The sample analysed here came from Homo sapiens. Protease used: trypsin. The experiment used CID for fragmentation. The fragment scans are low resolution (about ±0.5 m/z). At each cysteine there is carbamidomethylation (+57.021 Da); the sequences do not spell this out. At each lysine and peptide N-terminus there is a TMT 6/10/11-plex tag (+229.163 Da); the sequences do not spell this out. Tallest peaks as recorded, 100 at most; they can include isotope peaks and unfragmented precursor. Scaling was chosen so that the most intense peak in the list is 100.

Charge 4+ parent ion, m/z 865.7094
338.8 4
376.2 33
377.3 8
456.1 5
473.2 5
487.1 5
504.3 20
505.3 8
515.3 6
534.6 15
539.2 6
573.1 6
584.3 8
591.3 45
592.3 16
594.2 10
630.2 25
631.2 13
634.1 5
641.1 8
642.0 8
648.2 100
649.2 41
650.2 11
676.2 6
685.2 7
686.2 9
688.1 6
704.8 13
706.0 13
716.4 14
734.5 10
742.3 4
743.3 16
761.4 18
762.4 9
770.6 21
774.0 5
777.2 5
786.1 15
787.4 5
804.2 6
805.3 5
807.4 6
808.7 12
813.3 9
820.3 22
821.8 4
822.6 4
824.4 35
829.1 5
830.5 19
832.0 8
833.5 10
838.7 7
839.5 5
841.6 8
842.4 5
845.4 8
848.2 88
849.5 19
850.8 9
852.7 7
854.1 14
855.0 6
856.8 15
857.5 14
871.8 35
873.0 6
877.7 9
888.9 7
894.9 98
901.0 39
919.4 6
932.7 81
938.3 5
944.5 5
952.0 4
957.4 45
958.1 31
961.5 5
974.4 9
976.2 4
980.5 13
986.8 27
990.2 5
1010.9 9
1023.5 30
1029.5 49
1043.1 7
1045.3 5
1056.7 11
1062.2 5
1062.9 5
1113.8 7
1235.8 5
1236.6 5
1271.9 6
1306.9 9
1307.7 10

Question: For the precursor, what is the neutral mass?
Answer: Subtract 1.00728 from the m/z and multiply the result by 4: 3458.808 Da.

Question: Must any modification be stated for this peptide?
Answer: No, there is none to report.

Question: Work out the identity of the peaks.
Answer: 376.2 -> y_1, 377.3 -> y_1 13C, 504.3 -> y_2, 505.3 -> y_2 13C, 539.2 -> b_3, 584.3 -> b_8++, 591.3 -> y_3, 592.3 -> y_3 13C, 648.2 -> y_4, 649.2 -> y_4 13C, 706.0 -> b_10++, 743.3 -> y_5-H2O, 761.4 -> y_5, 762.4 -> y_5 13C, 820.3 -> b_12++, 824.4 -> b_17+++, 830.5 -> y_6-H2O, 848.2 -> y_6 or b_18+++, 854.1 -> y_12++, 957.4 -> b_22+++, 1235.8 -> b_17++, 1306.9 -> b_19++

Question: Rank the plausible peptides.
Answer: LPVHVYEVDEEVDKDEDAASLGSQK
Certainty: high

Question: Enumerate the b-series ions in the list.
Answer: b3, b8, b10, b12, b17, b19 and b22.

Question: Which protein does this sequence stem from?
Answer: Dedicator of cytokinesis protein 9 (DOCK9, Q9BZ29), residues 148 to 172.

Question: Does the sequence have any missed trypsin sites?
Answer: Uncut after K14; total 1.